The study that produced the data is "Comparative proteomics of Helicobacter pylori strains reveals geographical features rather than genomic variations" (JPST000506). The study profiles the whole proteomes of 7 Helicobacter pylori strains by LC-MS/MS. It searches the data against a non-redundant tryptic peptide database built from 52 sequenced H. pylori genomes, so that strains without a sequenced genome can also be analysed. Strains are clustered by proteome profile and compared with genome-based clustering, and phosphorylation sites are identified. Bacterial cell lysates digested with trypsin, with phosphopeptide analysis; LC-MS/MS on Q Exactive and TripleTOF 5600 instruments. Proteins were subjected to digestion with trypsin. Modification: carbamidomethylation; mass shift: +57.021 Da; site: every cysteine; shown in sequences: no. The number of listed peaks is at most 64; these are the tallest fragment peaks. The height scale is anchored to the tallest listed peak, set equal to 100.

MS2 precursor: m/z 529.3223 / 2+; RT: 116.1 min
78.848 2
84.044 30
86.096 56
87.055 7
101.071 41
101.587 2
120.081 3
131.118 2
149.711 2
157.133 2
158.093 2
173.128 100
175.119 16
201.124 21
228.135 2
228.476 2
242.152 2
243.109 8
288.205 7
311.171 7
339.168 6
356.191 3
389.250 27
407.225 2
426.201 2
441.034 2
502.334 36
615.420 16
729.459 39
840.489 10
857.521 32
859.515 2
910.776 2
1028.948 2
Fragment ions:
m/z 173.13: a(2)
m/z 86.10: Imm-L/I
m/z 101.07: Imm-Q
m/z 729.46: y(6)
m/z 502.33: y(4)
m/z 857.52: y(7)
m/z 84.04: Imm-Q-NH3
m/z 389.25: y(3)
m/z 201.12: b(2)
m/z 175.12: y(1)
m/z 615.42: y(5)
m/z 840.49: y(7)-NH3
m/z 243.11: int QN
m/z 311.17: b(3)-H2O
m/z 288.21: y(2)
m/z 87.06: Imm-N
m/z 356.19: int LQN
m/z 228.14: int NL
m/z 426.20: b(4)-NH3
m/z 242.15: int LQ
m/z 158.09: y(1)-NH3
Match: SLQNLLTLR
Estimated probability: 0.99
Intensity explained: 94% | Bond coverage: 7 of 8 | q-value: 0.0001 | Source protein: Flavin-dependent thymidylate synthase (thyX, Q9ZJ93) | Organism: Helicobacter pylori | Observed mass: 1056.630 Da